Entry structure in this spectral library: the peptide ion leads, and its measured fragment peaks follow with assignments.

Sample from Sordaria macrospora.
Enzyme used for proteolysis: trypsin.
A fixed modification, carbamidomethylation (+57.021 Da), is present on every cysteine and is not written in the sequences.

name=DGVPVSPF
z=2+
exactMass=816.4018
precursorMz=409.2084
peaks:
- 60.045 (1%) [Imm-S]
- 70.066 (77%) [Imm-P]
- 72.081 (92%) [Imm-V]
- 86.097 (12%)
- 110.071 (4%)
- 120.081 (15%) [Imm-F]
- 126.464 (2%)
- 126.480 (1%)
- 129.102 (1%) [internal-GV-CO]
- 136.076 (2%)
- 145.060 (2%) [a2]
- 157.097 (10%) [internal-GV]
- 166.086 (12%) [y1]
- 169.133 (20%) [internal-VP-CO]
- 173.055 (16%) [b2]
- 177.112 (2%)
- 185.092 (17%) [internal-SP]
- 187.108 (5%) [internal-VS]
- 197.128 (26%) [internal-VP]
- 214.153 (1%)
- 226.119 (8%)
- 227.103 (3%)
- 244.129 (12%) [a3]
- 260.092 (1%)
- 263.139 (100%) [y2]
- 266.150 (22%) [internal-PVS-H2O]
- 272.124 (9%) [b3]
- 284.160 (46%) [internal-PVS]
- 312.153 (2%)
- 332.160 (1%) [y3-H2O]
- 341.183 (2%) [a4]
- 350.171 (35%) [y3]
- 369.175 (6%) [b4]
- 428.203 (1%)
- 440.253 (2%)
- 527.277 (2%)
- 546.289 (6%) [y5]
- 570.990 (1%)
- 655.976 (1%)
- 732.915 (1%)
Match probability: 99%

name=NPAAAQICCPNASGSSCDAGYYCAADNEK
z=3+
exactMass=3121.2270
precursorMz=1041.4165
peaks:
- 266.114 (8%) [b3-NH3]
- 283.140 (25%) [b3]
- 301.815 (10%)
- 337.149 (14%) [b4-NH3]
- 354.177 (22%) [b4]
- 390.198 (16%) [y3]
- 408.188 (13%) [b5-NH3]
- 425.215 (19%) [b5]
- 439.231 (10%) [internal-PAAAQ]
- 505.225 (33%) [y4]
- 536.241 (11%) [b6-NH3]
- 553.270 (38%) [b6]
- 576.262 (32%) [y5]
- 647.302 (29%) [y6]
- 649.328 (12%) [b7-NH3]
- 666.355 (39%) [b7]
- 790.297 (7%) [y7-NH3]
- 807.330 (60%) [y7]
- 826.391 (15%) [b8]
- 827.370 (11%)
- 895.414 (9%)
- 970.392 (100%) [y8]
- 986.415 (43%) [b9]
- 1133.459 (29%) [y9]
- 1190.477 (81%) [y10]
- 1261.506 (18%) [y11]
- 1262.523 (19%)
- 1268.546 (9%) [b12]
- 1269.544 (9%) [b12 13C]
- 1376.528 (13%) [y12]
- 1377.546 (17%)
- 1378.521 (10%)
- 1537.572 (12%)
- 1538.542 (7%)
- 1623.577 (8%)
- 1625.597 (7%)
- 1627.776 (15%)
- 1767.630 (7%)
- 1768.624 (11%)
- 1854.634 (9%)
Match probability: 99%